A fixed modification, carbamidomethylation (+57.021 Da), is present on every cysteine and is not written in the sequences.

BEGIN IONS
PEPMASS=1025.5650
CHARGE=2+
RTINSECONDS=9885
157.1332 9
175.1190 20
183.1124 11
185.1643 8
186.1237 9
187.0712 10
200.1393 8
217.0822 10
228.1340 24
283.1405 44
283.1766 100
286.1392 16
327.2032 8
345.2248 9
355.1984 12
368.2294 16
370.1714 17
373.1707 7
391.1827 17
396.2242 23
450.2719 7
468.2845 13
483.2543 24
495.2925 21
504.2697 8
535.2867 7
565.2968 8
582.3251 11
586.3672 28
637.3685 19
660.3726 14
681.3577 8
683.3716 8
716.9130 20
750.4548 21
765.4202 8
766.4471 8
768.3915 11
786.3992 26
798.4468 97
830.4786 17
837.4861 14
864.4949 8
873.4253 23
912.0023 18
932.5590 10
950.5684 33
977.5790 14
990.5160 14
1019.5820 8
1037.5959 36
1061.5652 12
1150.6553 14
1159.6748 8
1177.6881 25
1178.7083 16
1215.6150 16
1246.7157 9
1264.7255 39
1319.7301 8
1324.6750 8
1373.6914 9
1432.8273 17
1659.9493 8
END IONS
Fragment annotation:
* 391.1827 = y4
* 504.2697 = y5 +I
* 786.3992 = y8 +PAN
* 873.4253 = y9 +S
* 912.0023 = y19(2+)
* 228.1340 = b3 +GAV
* 765.4202 = b9
* 864.4949 = b10 +V
* 977.5790 = b11 +L
* 1177.6881 = b13 +SI
* 1264.7255 = b14 +S
* 1432.8273 = b16 +PA
* 716.9130 = b16(2+)
* 1659.9493 = b18 +NI
* 830.4786 = b18(2+)
* 217.0822 = y2-18
* 373.1707 = y4-18
* 768.3915 = y8-18
* 1159.6748 = b13-18
* 1246.7157 = b14-18
* 200.1393 = a3
* 283.1405 = internal PAN
* 283.1766 = internal PGK
* 286.1392 = internal VGQ[Deamidated]
* 327.2032 = internal NIV
* 355.1984 = internal PGTV
* 370.1714 = internal SPAN
* 396.2242 = internal PANI
* 468.2845 = internal PGTVL
* 495.2925 = internal PANIV
Rank 1: GAVPGKPGTVLSISPANIVGQ[Deamidated]S
Confidence: good, 90%
PTMs: deamidation on Q21
Elemental formula: C90H152N24O30
Precursor error: +2.4 ppm
Matched intensity: 51%
Backbone bonds with an ion: 9 of 21
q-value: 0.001

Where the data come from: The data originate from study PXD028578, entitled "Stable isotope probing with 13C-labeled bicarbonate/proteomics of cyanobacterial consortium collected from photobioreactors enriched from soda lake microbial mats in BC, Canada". Organism of origin: Phormidium sp. OSCR. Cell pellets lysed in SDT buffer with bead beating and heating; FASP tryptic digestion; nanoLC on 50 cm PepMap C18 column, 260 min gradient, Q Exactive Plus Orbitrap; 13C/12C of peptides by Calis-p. Sample details: material: cell pellet; treatment: 13C-bicarbonate (2% 13C); setting: stirred photobioreactor, 16:8 h light:dark. Enzyme used for proteolysis: trypsin. The fragmentation method was HCD.